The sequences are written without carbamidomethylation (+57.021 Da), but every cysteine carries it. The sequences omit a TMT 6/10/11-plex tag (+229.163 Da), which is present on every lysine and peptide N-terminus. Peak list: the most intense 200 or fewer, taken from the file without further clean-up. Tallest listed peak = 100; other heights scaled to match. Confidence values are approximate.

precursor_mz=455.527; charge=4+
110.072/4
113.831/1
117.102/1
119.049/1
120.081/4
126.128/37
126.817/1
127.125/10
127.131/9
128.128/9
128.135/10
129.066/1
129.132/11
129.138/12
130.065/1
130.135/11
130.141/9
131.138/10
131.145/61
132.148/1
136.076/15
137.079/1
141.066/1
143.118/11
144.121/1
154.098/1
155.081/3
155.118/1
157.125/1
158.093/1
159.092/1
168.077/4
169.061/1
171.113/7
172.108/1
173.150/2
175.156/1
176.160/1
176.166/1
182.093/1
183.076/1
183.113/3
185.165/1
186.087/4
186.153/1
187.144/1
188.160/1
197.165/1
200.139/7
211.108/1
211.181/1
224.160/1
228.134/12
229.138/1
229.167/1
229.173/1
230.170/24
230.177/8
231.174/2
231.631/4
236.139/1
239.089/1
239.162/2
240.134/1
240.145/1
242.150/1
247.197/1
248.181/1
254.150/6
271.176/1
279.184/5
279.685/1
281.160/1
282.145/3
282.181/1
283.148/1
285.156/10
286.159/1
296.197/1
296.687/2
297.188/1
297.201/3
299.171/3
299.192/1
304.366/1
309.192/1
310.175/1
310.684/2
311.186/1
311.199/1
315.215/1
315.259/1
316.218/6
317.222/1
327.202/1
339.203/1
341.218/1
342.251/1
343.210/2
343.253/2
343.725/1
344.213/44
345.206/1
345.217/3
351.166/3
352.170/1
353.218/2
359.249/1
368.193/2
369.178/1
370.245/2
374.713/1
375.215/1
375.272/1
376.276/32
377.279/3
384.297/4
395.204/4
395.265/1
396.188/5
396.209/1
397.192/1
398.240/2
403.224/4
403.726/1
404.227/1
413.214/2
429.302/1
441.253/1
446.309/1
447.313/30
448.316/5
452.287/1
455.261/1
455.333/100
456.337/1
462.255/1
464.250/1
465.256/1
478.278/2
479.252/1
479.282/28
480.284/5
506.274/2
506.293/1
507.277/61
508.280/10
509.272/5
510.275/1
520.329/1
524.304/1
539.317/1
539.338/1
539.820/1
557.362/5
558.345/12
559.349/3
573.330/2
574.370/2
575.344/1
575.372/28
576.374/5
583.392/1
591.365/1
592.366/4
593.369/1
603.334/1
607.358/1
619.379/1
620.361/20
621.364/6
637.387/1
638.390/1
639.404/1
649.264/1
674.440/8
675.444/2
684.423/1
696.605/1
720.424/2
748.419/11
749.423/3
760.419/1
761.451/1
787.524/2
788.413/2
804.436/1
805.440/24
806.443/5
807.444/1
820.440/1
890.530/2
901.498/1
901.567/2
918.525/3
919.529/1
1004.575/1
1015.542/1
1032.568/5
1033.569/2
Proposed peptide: NYIQGINLVQAK
Probability: 99%
Formula: C77[13C]8H141N19[15N]2O22 | Cleavages seen: 11 of 11 | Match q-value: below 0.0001 | From protein: Large ribosomal subunit protein bL12m (MRPL12, P52815) | Precursor neutral mass: 1818.079 Da | Residues whose order the peaks leave open: none
Assigned peaks:
- 126.128: reporter ion
- 127.125: reporter ion
- 127.131: reporter ion
- 128.128: reporter ion
- 128.135: reporter ion
- 129.132: reporter ion
- 129.138: reporter ion
- 130.135: reporter ion
- 130.141: reporter ion
- 131.138: reporter ion
- 131.145: reporter ion
- 132.148: reporter ion isotope
- 136.076: imm. Y
- 137.079: imm. Y isotope
- 143.118: internal-GI-CO
- 144.121: internal-GI-CO isotope
- 158.093: internal-QG-CO
- 171.113: internal-GI
- 186.087: internal-QG
- 200.139: internal-IN-CO
- 224.160: y2 2+
- 228.134: internal-IN
- 229.138: internal-IN isotope
- 230.170: intact tag
- 231.174: intact tag isotope
- 242.150: internal-IQ
- 285.156: internal-GIN
- 286.159: internal-GIN isotope
- 299.171: internal-IQG
- 316.218: a1
- 317.222: a1 isotope
- 327.202: internal-NLV
- 341.218: internal-INL
- 344.213: b1
- 345.217: b1 isotope
- 359.249: y1-NH3
- 376.276: y1
- 377.279: y1 isotope
- 398.240: internal-GINL
- 413.214: internal-QGIN
- 429.302: y2-H2O
- 447.313: y2
- 448.316: y2 isotope
- 455.261: internal-NLVQ
- 479.282: a2
- 480.284: a2 isotope
- 507.277: b2
- 508.280: b2 isotope
- 557.362: y3-H2O
- 558.345: y3-NH3
- 559.349: y3-NH3 isotope
- 575.372: y3
- 576.374: y3 isotope
- 592.366: a3
- 593.369: a3 isotope
- 603.334: b3-NH3
- 620.361: b3
- 621.364: b3 isotope
- 674.440: y4
- 675.444: y4 isotope
- 720.424: a4
- 748.419: b4
- 749.423: b4 isotope
- 787.524: y5
- 788.413: b5-NH3
- 805.440: b5
- 806.443: b5 isotope
- 807.444: b5 2nd isotope
- 890.530: a6
- 901.498: b6-NH3
- 901.567: y6
- 918.525: b6
- 919.529: b6 isotope
- 1004.575: a7
- 1015.542: b7-NH3
- 1032.568: b7
- 1033.569: b7 isotope

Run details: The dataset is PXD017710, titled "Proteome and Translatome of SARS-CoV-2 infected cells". Sample source (organism): Homo sapiens. Experimental condition: run type: fraction series; material: cells; fraction: 7. Peptides were generated by digestion with trypsin. The mass spectrometer used was Q Exactive HF, with HCD as the fragmentation method.